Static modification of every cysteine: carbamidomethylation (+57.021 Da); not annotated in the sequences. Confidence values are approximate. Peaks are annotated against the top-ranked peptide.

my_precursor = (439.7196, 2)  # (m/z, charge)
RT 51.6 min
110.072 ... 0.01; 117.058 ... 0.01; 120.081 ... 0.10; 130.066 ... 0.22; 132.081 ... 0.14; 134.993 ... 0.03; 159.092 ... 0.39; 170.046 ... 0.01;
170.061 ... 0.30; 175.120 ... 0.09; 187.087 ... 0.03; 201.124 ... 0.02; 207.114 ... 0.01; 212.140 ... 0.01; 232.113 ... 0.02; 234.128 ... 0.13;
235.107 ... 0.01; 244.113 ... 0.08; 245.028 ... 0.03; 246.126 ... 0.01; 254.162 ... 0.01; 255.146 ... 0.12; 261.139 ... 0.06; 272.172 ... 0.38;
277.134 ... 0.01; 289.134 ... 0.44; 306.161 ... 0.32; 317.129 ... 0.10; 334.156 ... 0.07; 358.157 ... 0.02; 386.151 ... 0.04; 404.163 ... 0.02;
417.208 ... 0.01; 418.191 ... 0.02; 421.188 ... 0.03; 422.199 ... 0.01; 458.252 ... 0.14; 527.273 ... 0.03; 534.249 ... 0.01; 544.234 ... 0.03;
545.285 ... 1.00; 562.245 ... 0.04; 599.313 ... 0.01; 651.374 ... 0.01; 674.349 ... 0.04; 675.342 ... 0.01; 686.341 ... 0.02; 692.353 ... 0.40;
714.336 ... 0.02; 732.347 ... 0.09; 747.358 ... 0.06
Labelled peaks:
- y1, 175.120
- y2, 272.172
- y3, 458.252
- y4, 545.285
- y5, 692.353
- b2, 334.156
- b3, 421.188
- y2-18, 254.162
- y2-17, 255.146
- y4-18, 527.273
- y5-18, 674.349
- a2, 306.161
- internal FS-28, 207.114
- internal FS, 235.107
- imm(F), 120.081
- imm(W), 159.092
Leading candidate: WFSWPR 99%
PTMs: none | Theoretical neutral mass: 877.4235 Da | Error: +1.3 ppm | From protein: Epithelial sodium channel subunit delta (SCNN1D, P51172) | Location: 733-738 | Neutral mass: 877.425 Da | Residues the ladder does not order: none

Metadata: This one is from Homo sapiens. Acquired with HCD fragmentation.